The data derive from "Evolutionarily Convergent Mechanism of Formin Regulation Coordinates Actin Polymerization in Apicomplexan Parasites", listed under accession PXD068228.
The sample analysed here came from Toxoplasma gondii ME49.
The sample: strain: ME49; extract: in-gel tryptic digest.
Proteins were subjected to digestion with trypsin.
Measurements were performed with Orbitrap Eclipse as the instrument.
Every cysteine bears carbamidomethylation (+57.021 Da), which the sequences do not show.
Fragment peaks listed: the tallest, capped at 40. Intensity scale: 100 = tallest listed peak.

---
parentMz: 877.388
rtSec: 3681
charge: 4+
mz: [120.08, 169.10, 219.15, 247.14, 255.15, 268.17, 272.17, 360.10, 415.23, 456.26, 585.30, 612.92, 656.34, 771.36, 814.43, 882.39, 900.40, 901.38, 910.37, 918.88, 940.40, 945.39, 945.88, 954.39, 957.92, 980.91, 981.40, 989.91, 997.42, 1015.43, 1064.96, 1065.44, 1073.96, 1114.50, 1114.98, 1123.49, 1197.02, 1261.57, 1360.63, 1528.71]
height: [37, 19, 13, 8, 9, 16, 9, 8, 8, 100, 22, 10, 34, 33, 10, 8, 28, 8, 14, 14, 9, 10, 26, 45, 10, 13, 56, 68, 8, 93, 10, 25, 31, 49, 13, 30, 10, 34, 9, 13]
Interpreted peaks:
* 120.08 = Imm-F
* 169.10 = int AP
* 219.15 = int VF-CO
* 247.14 = int VF
* 255.15 = y2-NH3
* 268.17 = int PAV
* 272.17 = y2
* 360.10 = int DED
* 415.23 = int PAVF
* 456.26 = y4
* 585.30 = y5
* 612.92 = b18+++
* 656.34 = y6
* 771.36 = y7
* 882.39 = y8-H2O
* 900.40 = y8
* 910.37 = b18-NH3++
* 918.88 = b18++
* 945.39 = b19-H2O++
* 945.88 = b19-NH3++
* 954.39 = b19++
* 980.91 = b20-H2O++
* 981.40 = b20-NH3++
* 989.91 = b20++
* 997.42 = y9-H2O
* 1015.43 = y9
* 1064.96 = b22-H2O++
* 1065.44 = b22-NH3++
* 1073.96 = b22++
* 1114.50 = y10
* 1114.98 = b23-NH3++
* 1123.49 = b23++
* 1197.02 = b24++
* 1261.57 = y11
* 1360.63 = y12
* 1528.71 = y14
Suggested sequence: QGTGYM[Oxidation]VGHHTMSSTMGGAAPAVFVDEDAEPSPR (tentative) or QGTGYMVGHHTM[Oxidation]SSTMGGAAPAVFVDEDAEPSPR (speculative) or QGTGYMVGHHTMSSTM[Oxidation]GGAAPAVFVDEDAEPSPR (speculative)
The doubt is over which residue is modified.
From protein: Multi-pass transmembrane protein (TGME49_219270, A0A125YRY4); Location: 24-57